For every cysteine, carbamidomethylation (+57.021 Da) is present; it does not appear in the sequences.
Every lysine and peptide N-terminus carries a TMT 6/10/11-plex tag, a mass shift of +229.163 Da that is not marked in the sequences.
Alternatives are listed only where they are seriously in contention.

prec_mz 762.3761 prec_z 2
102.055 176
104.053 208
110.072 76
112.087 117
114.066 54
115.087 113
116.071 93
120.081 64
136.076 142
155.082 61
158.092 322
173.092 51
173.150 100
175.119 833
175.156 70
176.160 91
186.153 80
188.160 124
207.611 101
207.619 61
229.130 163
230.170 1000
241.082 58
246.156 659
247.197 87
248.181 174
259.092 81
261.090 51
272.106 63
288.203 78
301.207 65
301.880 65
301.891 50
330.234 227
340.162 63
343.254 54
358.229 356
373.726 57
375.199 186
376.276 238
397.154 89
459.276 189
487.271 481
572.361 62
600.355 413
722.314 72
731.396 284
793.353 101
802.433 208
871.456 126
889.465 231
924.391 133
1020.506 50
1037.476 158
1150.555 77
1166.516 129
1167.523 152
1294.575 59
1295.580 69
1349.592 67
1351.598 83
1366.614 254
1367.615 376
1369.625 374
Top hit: QELMASMEEAR
Estimated probability: 0.99
Elemental formula: C59[13C]4H107N16[15N]O22S2
Share of listed intensity explained: 66%
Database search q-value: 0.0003
Protein: Plectin (Plec, Q9QXS1)
Residues: 2691-2701
Precursor neutral mass: 1522.738 Da
Order taken from the database: none
Peak labels: [(102.055, "immonium E"), (104.053, "immonium M"), (112.087, "immonium R-NH3"), (158.092, "y1-NH3"), (175.119, "y1"), (229.130, "y2-NH3"), (230.170, "cleaved tag"), (241.082, "EE-H2O internal"), (246.156, "y2"), (259.092, "EE internal"), (261.090, "ME internal"), (330.234, "a1"), (358.229, "b1"), (375.199, "y3"), (459.276, "a2"), (487.271, "b2"), (572.361, "a3"), (600.355, "b3"), (722.314, "y6"), (731.396, "b4"), (793.353, "y7"), (802.433, "b5"), (871.456, "b6-H2O"), (889.465, "b6"), (924.391, "y8"), (1020.506, "b7"), (1037.476, "y9"), (1166.516, "y10"), (1167.523, "y10 iso1")]

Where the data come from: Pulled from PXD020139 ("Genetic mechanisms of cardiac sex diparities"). The sample comes from Mus musculus. Cleavage enzyme: trypsin. The instrument was Q Exactive HF, and the fragmentation method was HCD.